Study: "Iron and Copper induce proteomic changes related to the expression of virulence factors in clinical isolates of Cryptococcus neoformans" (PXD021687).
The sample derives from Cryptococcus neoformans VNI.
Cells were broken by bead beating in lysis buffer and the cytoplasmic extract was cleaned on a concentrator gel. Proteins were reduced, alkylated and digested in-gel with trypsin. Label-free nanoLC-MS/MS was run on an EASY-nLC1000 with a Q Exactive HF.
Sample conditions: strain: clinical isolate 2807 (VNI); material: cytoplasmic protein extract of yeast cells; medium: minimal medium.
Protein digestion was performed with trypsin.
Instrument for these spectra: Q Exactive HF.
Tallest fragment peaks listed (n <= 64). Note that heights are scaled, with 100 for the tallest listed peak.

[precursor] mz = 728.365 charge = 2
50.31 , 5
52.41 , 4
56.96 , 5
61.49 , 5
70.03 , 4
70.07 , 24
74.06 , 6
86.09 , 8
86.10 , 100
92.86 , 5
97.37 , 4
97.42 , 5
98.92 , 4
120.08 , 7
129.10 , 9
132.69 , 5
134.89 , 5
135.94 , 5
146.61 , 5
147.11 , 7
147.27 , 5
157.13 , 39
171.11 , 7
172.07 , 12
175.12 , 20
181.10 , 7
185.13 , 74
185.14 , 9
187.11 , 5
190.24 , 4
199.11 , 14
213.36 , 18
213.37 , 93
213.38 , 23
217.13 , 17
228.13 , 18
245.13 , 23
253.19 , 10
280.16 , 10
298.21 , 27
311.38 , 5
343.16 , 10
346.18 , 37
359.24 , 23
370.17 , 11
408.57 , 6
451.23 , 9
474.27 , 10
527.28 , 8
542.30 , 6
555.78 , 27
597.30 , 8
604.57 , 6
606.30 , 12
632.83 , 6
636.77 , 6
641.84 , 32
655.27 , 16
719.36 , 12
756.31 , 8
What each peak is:
70.07,immonium P
74.06,immonium T
86.10,immonium L/I
120.08,immonium F
175.12,y(1)
217.13,a(2)
245.13,b(2)
346.18,b(3)
359.24,y(3)
474.27,y(4)
542.30,b(5)
555.78,y(10)²⁺
597.30,y(11)-H2O²⁺
606.30,y(11)²⁺
719.36,prec-H2O²⁺
Proposed peptide: FPTPVSHSEDLAR
Confidence: 99%
Lower-ranked matches: none
Mods: none
Chemical formula: C64H98N18O21
Calculated mass: 1454.7154 Da
Cleavages seen: 6 of 12
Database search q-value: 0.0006
Protein match: Ribosomal protein (CNAG_02144, J9VQI1)
Location: 143-155
Taxon: Cryptococcus neoformans
Neutral mass: 1454.715 Da
Residues whose order the peaks leave open: F1-P2, P4-V5, S6-E9, L11-A12
Looks chimeric with: ALINDSSTSDYDR/2 at m/z 728.83, with b(2) 185.13, b(3) 298.21, b(5) 527.28, y(5) 655.27, y(6) 756.31